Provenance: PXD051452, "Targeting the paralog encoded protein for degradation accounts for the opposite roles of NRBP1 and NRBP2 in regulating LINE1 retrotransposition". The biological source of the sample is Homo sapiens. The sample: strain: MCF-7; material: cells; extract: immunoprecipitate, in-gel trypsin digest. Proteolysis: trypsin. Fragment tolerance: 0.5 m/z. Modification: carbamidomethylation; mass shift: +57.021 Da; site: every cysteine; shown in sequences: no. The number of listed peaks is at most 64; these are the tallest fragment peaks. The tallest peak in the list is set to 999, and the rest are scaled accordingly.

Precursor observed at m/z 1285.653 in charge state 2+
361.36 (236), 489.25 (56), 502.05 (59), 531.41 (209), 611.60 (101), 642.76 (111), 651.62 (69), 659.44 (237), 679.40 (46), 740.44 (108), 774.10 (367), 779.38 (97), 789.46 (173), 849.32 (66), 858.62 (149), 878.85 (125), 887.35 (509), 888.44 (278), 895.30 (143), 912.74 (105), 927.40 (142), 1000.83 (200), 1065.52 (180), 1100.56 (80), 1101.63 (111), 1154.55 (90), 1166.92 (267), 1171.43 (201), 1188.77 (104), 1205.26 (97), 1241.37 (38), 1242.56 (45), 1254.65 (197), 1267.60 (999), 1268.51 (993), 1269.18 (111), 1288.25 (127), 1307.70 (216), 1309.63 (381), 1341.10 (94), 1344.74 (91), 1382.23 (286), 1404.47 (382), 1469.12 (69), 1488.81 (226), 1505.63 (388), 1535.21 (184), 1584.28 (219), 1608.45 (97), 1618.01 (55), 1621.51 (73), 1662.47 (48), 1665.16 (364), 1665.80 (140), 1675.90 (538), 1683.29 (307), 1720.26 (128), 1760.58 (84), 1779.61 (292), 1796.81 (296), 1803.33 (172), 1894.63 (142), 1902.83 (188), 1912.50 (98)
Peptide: VTDYFVVAGLTDTSTLLDQEINR, 90%
Formula: C113H180N28O40; Theoretical neutral mass: 2569.2912 Da; Bonds covered: 9 of 22; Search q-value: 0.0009; Protein: DENN domain-containing protein 4C (DENND4C, Q5VZ89); Observed mass: 2569.291 Da; Residues whose order the peaks leave open: V1-A8, G9-L10, D12-T13, T15-L16, E20-R23
Peak labels: 531.41 -> y4 | 659.44 -> y5 | 774.10 -> y6 | 887.35 -> y7 | 888.44 -> y7 isotope | 895.30 -> b8 | 1065.52 -> b10 | 1101.63 -> y9 | 1171.43 -> y10-NH3 | 1188.77 -> y10 | 1404.47 -> y12 | 1505.63 -> y13 | 1665.80 -> b16-H2O | 1675.90 -> y15 | 1796.81 -> b17